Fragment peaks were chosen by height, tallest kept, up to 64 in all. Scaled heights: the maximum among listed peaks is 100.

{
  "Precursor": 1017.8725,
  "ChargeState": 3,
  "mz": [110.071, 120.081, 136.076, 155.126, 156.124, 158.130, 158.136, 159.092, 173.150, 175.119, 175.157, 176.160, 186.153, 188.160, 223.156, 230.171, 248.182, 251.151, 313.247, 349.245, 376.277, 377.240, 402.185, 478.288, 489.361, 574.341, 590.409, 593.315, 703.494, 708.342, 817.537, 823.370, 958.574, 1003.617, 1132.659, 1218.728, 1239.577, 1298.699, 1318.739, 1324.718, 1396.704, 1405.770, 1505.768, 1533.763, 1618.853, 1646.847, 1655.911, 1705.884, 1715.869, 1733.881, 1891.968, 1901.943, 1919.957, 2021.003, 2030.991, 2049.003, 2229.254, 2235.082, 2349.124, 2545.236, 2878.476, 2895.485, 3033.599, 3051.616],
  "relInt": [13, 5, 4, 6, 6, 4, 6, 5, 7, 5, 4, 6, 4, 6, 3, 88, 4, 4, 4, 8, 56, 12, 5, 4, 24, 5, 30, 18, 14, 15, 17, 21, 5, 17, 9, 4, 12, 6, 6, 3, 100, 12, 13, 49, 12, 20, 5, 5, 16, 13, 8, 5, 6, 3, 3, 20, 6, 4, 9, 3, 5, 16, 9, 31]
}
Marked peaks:
- imm. H, 110.071
- imm. F, 120.081
- imm. W, 159.092
- internal HL-CO, 223.156
- intact tag, 230.171
- internal HL, 251.151
- a(1), 349.245
- y(1), 376.277
- b(1), 377.240
- b(2), 478.288
- y(2), 489.361
- internal DK[TMT6plex]T, 574.341
- y(3), 590.409
- b(3), 593.315
- y(4), 703.494
- b(4), 708.342
- y(5), 817.537
- b(5), 823.370
- y(6), 1003.617
- y(7), 1132.659
- y(8), 1318.739
- b(8), 1396.704
- y(9), 1405.770
- a(9), 1505.768
- b(9), 1533.763
- a(10), 1618.853
- b(10), 1646.847
- y(11), 1655.911
- a(11), 1705.884
- b(11)-H2O, 1715.869
- b(11), 1733.881
- a(12), 1891.968
- b(12)-H2O, 1901.943
- b(12), 1919.957
- a(13), 2021.003
- b(13)-H2O, 2030.991
- b(13), 2049.003
- y(14), 2229.254
- b(14), 2235.082
- b(15), 2349.124
- b(17)-H2O, 2545.236
- parent, 3051.616
Peptide call: [TMT6plex]-FTDDDK[TMT6plex]TDHLSWEWNLTIK[TMT6plex] [near certain, 99%]
Elemental formula: C131[13C]12H214N29[15N]3O41 | Monoisotopic mass: 3050.5958 Da | Share of listed intensity explained: 85% | Bond coverage: 16 of 18 | Protein: Rho GDP-dissociation inhibitor 1 (ARHGDIA, P52565) | Residues: 181-199 | Organism: Homo sapiens | Neutral mass: 3050.596 Da | Residues the ladder does not order: K6-D8

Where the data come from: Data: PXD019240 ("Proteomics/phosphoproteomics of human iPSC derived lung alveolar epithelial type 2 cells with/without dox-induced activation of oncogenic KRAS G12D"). Sample from Homo sapiens. Protease used: trypsin. Source instrument: Q Exactive HF-X. Fragment m/z values are singly charged equivalents where a charge could be assigned, and as recorded otherwise.